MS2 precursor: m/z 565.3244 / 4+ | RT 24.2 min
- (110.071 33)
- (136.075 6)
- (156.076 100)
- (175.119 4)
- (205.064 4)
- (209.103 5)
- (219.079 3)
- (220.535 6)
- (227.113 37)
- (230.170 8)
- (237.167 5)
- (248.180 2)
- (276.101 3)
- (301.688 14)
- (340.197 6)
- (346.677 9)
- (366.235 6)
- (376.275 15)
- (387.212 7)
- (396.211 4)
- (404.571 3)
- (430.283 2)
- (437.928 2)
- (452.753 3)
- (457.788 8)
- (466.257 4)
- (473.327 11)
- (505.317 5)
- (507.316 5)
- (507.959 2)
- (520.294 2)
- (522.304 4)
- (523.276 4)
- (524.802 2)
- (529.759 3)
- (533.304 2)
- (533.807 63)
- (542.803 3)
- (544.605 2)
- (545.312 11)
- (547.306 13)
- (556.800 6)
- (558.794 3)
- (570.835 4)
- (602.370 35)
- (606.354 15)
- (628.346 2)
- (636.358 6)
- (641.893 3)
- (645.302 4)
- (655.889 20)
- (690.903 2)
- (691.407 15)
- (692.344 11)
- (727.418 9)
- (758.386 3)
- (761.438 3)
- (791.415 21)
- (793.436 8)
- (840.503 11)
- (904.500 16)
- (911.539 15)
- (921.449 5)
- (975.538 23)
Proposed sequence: [TMT6plex]-ETPK[TMT6plex]PEAVAM[Oxidation]GAPEK[TMT6plex] - high, 99%
PTMs: a TMT 6/10/11-plex tag on the N-terminus, a TMT 6/10/11-plex tag on K4, oxidation on M10 and a TMT 6/10/11-plex tag on K15; Chemical formula: C91[13C]12H171N20[15N]3O30S; Calculated mass: 2257.2597 Da; Matched intensity: 22%; Bond coverage: 9 of 14; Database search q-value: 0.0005; Observed mass: 2257.268 Da
Labelled peaks: 376.275 y1, 505.317 y2, 602.370 y3, 301.688 y3++, 457.788 b4++, 570.835 b6++, 606.354 b7++, 655.889 b8++, 691.407 b9++, 793.436 b11++, 276.101 internal-AM[Oxidation]G, 230.170 cleaved tag
Likely co-fragmented peptide: [TMT6plex]-EGNDLYHEMK[TMT6plex] [z=3] - 507.316 y2, 636.358 y3, 645.302 b4, 758.386 b5, 921.449 b6

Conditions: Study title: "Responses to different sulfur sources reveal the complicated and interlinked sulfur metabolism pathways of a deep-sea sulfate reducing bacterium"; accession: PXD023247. The specimen is from Oceanidesulfovibrio marinus. Experimental condition: run type: fraction series; strain: CS1; material: cells. Protease used: trypsin. Spectra were recorded on Q Exactive Plus using HCD fragmentation.